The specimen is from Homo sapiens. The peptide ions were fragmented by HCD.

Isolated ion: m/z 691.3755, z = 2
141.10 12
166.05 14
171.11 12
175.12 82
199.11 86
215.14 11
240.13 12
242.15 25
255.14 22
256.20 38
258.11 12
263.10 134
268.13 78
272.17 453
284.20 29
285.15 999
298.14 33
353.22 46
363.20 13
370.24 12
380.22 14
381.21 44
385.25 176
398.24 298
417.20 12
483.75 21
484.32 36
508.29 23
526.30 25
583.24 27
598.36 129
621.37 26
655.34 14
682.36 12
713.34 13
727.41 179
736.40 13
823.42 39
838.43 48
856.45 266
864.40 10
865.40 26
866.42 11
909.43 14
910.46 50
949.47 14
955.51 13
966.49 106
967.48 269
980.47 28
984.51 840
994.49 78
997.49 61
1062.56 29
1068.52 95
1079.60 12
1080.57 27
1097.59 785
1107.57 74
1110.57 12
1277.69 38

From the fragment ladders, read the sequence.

The 2+ precursor ion, m/z 691.3755, has neutral mass 1380.736 Da.

y series | from C-terminus | start H2O + H+ (19.018):
y1 175.12: +156.10 = R
y2 272.17: +97.05 = P
y3 385.25: +113.08 = L/I
y4 484.32: +99.07 = V
y5 598.36: +114.04 = N
y6 727.41: +129.05 = E
y7 856.45: +129.04 = E
y8 984.51: +128.06 = Q
y9 1097.59: +113.08 = L/I
From the last y ion up to MH+: 284.15 = a gap, perhaps Q + R

b series, reading in from the N-terminus, initial value a proton (1.007):
b2 285.15: +284.14 = a gap, perhaps F + H, or Q + R
b3 398.24: +113.09 = L/I
b4 526.30: +128.06 = Q
b5 655.34: +129.04 = E
b? 997.49: +342.15 = a gap (residues unknown)
b? 1110.57: +113.08 = L/I
The whole peptide (MH+ - H2O) lies 253.16 above the last b ion, matching a gap, perhaps P + R

Together the steps give [284.14 Da]LQEENVLPR, with each open stretch written as its mass. Leu and Ile weigh the same, so both are written L.

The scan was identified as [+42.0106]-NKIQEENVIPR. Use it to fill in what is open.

284.14 = [+42.0106]-NK (calculated 284.148)
Peptide mass: 1380.736 Da (calculated).

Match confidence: 99%
Peaks accounted for: 175.12 -> y1; 272.17 -> y2; 385.25 -> y3; 484.32 -> y4; 598.36 -> y5; 727.41 -> y6; 856.45 -> y7; 984.51 -> y8; 1097.59 -> y9; 285.15 -> b2; 398.24 -> b3; 526.30 -> b4; 655.34 -> b5; 997.49 -> b8; 1110.57 -> b9; 255.14 -> y2-NH3; 966.49 -> y8-H2O; 967.48 -> y8-NH3; 483.75 -> y8-H2O++; 268.13 -> b2-NH3; 380.22 -> b3-H2O; 381.21 -> b3-NH3; 508.29 -> b4-H2O; 980.47 -> b8-NH3; 370.24 -> a3; 682.36 -> precursor-H2O++; 242.15 -> int IQ; 258.11 -> int QE